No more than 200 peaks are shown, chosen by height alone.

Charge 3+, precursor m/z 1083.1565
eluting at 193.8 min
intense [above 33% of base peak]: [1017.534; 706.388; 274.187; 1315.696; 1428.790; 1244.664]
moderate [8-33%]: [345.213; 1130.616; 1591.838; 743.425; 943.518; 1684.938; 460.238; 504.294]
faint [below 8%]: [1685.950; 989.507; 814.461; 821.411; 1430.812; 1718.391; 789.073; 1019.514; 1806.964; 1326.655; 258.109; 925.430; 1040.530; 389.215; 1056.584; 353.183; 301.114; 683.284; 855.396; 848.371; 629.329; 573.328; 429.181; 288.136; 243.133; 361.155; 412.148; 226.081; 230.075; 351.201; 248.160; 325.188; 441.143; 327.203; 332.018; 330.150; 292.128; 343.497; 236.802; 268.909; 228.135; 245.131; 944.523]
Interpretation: VMGMGQNMGYDAQNDAYVDMIEAGIIDPTK, high
Molecular formula: C137H215N35O48S4
Calculated mass: 3246.4342 Da
Precursor error: +4.2 ppm
Intensity explained: 14%
Cleavages seen: 9 of 29
Precursor neutral mass: 3246.448 Da
Order not fixed by the main ion series: V1-G3, M4-M20, G24-I25, T29-K30
Ion assignments: y3 = 345.213; y7 = 743.425; y9 = 943.518; y4 = 460.238; y8 = 814.461; y10 = 1056.584; y5 = 573.328; b3 = 288.136; y2 = 248.160; y3-18 = 327.203; y9+i = 944.523
Probably mixed in: GGVM(+15.99)SQYLANLPVDGFIDVR (2+), giving y2 = 274.187; b4 = 361.155; y3 = 389.215; y6 = 706.388; y7 = 821.411; y9 = 1017.534; y10 = 1130.616; y11 = 1244.664; y12 = 1315.696; y14 = 1591.838

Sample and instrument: Sample source (organism): Schistosoma mansoni. Experimental condition: material: male head; time: adult, 45 days after mouse infection; sex: male. Proteins were digested with trypsin.